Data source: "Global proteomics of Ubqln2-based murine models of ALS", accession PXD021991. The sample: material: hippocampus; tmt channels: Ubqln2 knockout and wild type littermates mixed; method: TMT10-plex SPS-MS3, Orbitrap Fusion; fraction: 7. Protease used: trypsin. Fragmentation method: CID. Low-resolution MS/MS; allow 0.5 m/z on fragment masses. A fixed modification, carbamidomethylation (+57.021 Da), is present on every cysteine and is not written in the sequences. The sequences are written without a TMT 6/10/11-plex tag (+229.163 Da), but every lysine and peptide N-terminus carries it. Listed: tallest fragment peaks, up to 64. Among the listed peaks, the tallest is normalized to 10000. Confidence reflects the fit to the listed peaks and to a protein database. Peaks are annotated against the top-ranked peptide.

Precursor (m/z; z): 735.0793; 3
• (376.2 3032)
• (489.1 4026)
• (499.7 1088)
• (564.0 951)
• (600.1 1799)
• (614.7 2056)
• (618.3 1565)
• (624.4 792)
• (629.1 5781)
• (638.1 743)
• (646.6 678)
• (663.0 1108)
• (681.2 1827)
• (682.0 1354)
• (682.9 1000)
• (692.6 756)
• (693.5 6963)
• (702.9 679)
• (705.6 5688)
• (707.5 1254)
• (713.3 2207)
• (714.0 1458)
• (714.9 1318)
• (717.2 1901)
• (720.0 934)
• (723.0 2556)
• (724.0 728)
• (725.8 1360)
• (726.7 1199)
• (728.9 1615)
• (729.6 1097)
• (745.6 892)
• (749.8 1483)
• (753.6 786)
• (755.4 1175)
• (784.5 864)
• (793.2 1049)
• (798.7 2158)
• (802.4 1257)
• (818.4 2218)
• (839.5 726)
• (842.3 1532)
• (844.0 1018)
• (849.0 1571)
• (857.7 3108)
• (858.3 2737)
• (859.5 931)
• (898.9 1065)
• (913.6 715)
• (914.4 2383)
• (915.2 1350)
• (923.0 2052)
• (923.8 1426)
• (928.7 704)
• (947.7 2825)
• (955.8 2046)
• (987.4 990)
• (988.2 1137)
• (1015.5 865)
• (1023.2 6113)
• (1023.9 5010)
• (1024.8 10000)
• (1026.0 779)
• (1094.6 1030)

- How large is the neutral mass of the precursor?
  Neutral mass = 3 × (m/z − 1.00728) = 2202.216 Da.

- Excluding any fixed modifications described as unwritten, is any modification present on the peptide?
  No modification to report.

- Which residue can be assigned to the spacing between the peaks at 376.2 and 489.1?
  The separation is 112.9, consistent with leucine or isoleucine (L/I) at residue mass 113.1.

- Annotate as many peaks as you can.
  y1	376.2
y2	489.1
b6^2	499.7
b3	600.1
y3	618.3
b8^2	629.1
y9^2	681.2
b9^2	693.5
y4	705.6
b4	713.3
b10^2	749.8
b11^2 or y11-18^2	793.2
y11^2	802.4
y5	818.4
b5	842.3
b12-18^2	849.0
b12^2	857.7
y13^2	923.0

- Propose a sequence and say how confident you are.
  EQLLEREEEISELK, very strong, 99%

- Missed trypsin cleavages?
  The chain stayed uncut after R6, which makes 1.

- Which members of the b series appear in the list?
  b3, b4, b5, b6, b8, b9, b10 and b12.